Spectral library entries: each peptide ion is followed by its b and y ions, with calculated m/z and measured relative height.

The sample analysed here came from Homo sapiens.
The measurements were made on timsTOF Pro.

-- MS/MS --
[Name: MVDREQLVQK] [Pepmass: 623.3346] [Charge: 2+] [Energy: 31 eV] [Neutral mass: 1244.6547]
n;peak_mz;I(rel);assignment
1;275.171;84;y2
2;374.240;87;y3
3;487.324;100;y4
4;502.244;85;b4
5;631.287;23;b5
6;744.425;86;y6
7;759.345;91;b6
8;872.429;80;b7
9;971.498;76;b8
10;1015.553;47;y8
11;1099.556;23;b9

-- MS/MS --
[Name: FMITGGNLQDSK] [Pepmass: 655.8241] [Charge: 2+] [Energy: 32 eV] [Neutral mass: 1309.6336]
n;peak_mz;I(rel);assignment
1;279.116;56;b2
2;349.172;17;y3
3;392.200;32;b3
4;477.230;83;y4
5;493.248;43;b4
6;590.314;33;y5
7;721.334;20;b7
8;761.379;46;y7
9;818.400;76;y8
10;919.448;100;y9
11;1032.532;56;y10
12;1077.503;19;b10

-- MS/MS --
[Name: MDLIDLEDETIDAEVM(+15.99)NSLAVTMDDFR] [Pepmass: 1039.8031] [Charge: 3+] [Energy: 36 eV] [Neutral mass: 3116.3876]
n;peak_mz;I(rel);assignment
1;588.270;55;b5
2;701.354;52;b6
3;708.318;96;y12 2+
4;784.329;100;y6
5;883.398;39;y7
6;915.406;41;y16 2+
7;954.435;47;y8
8;1175.514;44;b10
9;1288.598;53;b11

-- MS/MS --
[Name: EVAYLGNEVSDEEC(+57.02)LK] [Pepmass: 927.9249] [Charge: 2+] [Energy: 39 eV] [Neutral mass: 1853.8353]
n;peak_mz;I(rel);assignment
1;229.118;82;b2
2;260.197;100;y2
3;300.155;72;b3
4;420.228;49;y3
5;463.219;84;b4
6;549.270;84;y4
7;576.303;71;b5
8;633.324;56;b6
9;678.313;52;y5
10;747.367;40;b7
11;793.340;30;y6
12;876.410;19;b8
13;880.372;76;y7
14;975.478;43;b9
15;979.440;61;y8
16;1062.510;74;b10
17;1108.483;44;y9
18;1222.526;7;y10
19;1279.547;53;y11
20;1392.631;40;y12

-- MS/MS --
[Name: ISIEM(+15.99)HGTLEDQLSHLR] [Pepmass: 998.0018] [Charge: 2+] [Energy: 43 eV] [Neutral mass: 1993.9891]
n;peak_mz;I(rel);assignment
1;425.262;47;y3
2;625.378;24;y5
3;727.344;22;b6
4;753.437;15;y6
5;868.464;32;y7
6;997.506;29;y8
7;998.498;100;b9
8;1110.590;30;y9
9;1127.540;28;b10
10;1211.638;27;y10
11;1242.567;34;b11

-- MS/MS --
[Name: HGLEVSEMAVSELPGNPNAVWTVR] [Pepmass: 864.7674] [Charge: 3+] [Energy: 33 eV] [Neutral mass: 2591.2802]
n;peak_mz;I(rel);assignment
1;375.235;51;y3
2;437.214;41;b4
3;442.203;53;b8 2+
4;471.761;49;y8 2+
5;477.721;40;b9 2+
6;527.255;95;b10 2+
7;528.783;50;y9 2+
8;536.283;48;b5
9;561.314;19;y4
10;570.771;23;b11 2+
11;605.820;100;y11 2+
12;635.293;34;b12 2+
13;660.383;36;y5
14;662.362;30;y12 2+
15;691.835;86;b13 2+
16;726.883;70;y13 2+
17;731.420;4;y6
18;752.357;29;b7
19;845.463;8;y7
20;883.398;31;b8
21;942.516;24;y8
22;954.435;17;b9
23;966.960;22;b19 2+
24;1016.494;49;b20 2+
25;1053.503;57;b10
26;1056.558;25;y9
27;1109.533;19;b21 2+
28;1113.580;14;y10
29;1140.535;21;b11
30;1210.633;57;y11
31;1269.578;10;b12
32;1323.717;38;y12
33;1382.662;24;b13
34;1539.791;22;y14

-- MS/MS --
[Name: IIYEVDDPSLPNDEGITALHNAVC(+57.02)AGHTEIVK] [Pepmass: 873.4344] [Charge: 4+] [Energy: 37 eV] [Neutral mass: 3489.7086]
n;peak_mz;I(rel);assignment
1;519.281;80;b4
2;618.350;61;b5
3;718.359;90;y13 2+
4;783.436;55;y7
5;848.404;41;b7
6;854.473;33;y8
7;917.486;69;y17 2+
8;1010.518;81;y19 2+
9;1032.488;41;b9
10;1145.573;46;b10
11;1173.579;100;y22 2+

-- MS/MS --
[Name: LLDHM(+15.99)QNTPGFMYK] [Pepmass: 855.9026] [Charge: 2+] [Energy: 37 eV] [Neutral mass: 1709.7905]
n;peak_mz;I(rel);assignment
1;310.176;100;y2
2;441.217;52;y3
3;588.285;52;y4
4;626.297;55;b5
5;742.359;67;y6
6;843.407;72;y7
7;1232.544;100;y10

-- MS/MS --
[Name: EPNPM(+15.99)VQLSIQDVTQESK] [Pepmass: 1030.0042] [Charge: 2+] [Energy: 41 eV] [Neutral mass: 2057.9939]
n;peak_mz;I(rel);assignment
1;341.146;69;b3
2;363.187;5;y3
3;491.246;34;y4
4;585.234;52;b5
5;592.294;42;y5
6;684.302;26;b6
7;691.362;35;y6
8;806.389;100;y7
9;812.361;19;b7
10;934.448;40;y8
11;1012.477;62;b9
12;1047.532;16;y9
13;1134.564;29;y10
14;1247.648;62;y11

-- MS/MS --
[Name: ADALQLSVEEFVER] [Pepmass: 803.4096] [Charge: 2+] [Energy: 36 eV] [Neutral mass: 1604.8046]
n;peak_mz;I(rel);assignment
1;258.108;100;b3
2;371.193;91;b4
3;403.230;73;y3
4;499.251;74;b5
5;550.298;18;y4
6;612.335;57;b6
7;679.341;61;y5
8;699.367;66;b7
9;798.436;17;b8
10;808.384;59;y6
11;907.452;39;y7
12;994.484;60;y8
13;1107.568;31;y9
14;1235.627;34;y10

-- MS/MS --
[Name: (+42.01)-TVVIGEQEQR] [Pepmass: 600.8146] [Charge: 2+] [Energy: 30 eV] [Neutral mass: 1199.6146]
n;peak_mz;I(rel);assignment
1;243.134;100;b2
2;342.202;32;b3
3;455.286;83;b4
4;746.343;90;y6
5;769.409;55;b7
6;859.427;59;y7
7;898.452;35;b8
8;958.495;73;y8

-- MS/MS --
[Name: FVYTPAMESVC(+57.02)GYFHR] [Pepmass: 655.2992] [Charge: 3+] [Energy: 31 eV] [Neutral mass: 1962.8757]
n;peak_mz;I(rel);assignment
1;247.144;70;b2
2;312.178;5;y2
3;410.207;100;b3
4;459.246;32;y3
5;511.255;54;b4
6;622.310;24;y4
7;643.276;82;y10 2+
8;678.795;77;y11 2+
9;679.331;71;y5
10;679.345;26;b6
11;727.321;91;y12 2+
12;777.845;44;y13 2+
13;810.385;64;b7
14;839.362;52;y6
15;859.377;62;y14 2+
16;895.389;17;b15 2+
17;938.430;48;y7
18;939.428;31;b8
19;1025.462;72;y8
20;1026.460;37;b9
21;1154.505;70;y9
22;1285.545;37;y10